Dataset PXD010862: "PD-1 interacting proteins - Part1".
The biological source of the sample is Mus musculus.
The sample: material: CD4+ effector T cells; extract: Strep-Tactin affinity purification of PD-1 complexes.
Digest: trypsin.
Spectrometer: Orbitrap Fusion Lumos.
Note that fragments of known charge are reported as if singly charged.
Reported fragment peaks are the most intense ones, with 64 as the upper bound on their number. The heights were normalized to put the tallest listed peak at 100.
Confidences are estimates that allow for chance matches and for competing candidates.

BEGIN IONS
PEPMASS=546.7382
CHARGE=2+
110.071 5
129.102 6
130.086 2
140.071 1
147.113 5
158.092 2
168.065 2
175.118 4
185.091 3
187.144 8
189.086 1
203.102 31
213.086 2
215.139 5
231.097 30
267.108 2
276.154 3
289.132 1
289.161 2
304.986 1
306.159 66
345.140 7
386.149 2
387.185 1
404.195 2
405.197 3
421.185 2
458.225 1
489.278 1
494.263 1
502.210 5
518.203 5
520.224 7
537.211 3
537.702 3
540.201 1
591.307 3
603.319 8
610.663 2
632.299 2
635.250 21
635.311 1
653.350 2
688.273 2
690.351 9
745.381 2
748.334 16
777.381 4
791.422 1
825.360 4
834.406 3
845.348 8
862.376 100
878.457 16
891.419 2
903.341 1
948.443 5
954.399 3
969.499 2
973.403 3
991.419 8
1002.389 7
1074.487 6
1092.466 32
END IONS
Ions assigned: 147.113 [y(1) +K] | 276.154 [y(2) +E] | 405.197 [y(3) +E] | 520.224 [y(4) +D] | 635.250 [y(5) +D] | 748.334 [y(6) +L] | 862.376 [y(7) +N] | 991.419 [y(8) +E] | 231.097 [b(2) +TE] | 345.140 [b(3) +N] | 458.225 [b(4) +L] | 688.273 [b(6) +DD] | 129.102 [y(1)-H2O] | 130.086 [y(1)-NH3] | 387.185 [y(3)-H2O] | 502.210 [y(4)-H2O] | 845.348 [y(7)-NH3] | 973.403 [y(8)-H2O] | 213.086 [b(2)-H2O] | 203.102 [a(2)] | 1092.466 [p]
Leading candidate: TENLDDEEK
Match confidence: almost certain
Modified residues: none; Chemical formula: C43H69N11O22; Precursor mass error: -0.0 ppm; Explained intensity: 59%; Backbone bonds with an ion: 8 of 8; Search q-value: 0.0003; Source protein: Plastin-2 (Lcp1, Q61233); Location: 571-579; Protein's organism: Mus musculus; Observed mass: 1091.462 Da